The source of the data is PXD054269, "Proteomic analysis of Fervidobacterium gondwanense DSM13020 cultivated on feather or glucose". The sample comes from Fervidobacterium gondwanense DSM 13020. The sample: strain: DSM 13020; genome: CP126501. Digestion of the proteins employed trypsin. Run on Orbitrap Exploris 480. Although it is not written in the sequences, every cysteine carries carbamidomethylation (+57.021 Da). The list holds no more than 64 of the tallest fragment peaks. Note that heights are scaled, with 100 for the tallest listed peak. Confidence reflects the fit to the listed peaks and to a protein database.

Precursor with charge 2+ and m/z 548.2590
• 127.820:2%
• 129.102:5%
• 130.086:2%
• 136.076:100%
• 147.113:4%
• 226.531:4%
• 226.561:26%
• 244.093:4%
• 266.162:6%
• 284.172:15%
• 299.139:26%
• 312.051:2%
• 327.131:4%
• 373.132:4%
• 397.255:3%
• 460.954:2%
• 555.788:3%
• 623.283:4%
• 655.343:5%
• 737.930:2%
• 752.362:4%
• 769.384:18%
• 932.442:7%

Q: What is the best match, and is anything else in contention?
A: {"YYNEEIHK": "99%"}

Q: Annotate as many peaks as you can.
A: 136.076 is immonium Y, 299.139 is a2, 769.384 is y6, 284.172 is y2, 932.442 is y7, 266.162 is y2-H2O, 129.102 is y1-H2O, 655.343 is y5, 327.131 is b2, 147.113 is y1, 244.093 is internal NE, 752.362 is y6-NH3, 397.255 is y3, 130.086 is y1-NH3

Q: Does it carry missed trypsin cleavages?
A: Count: 0.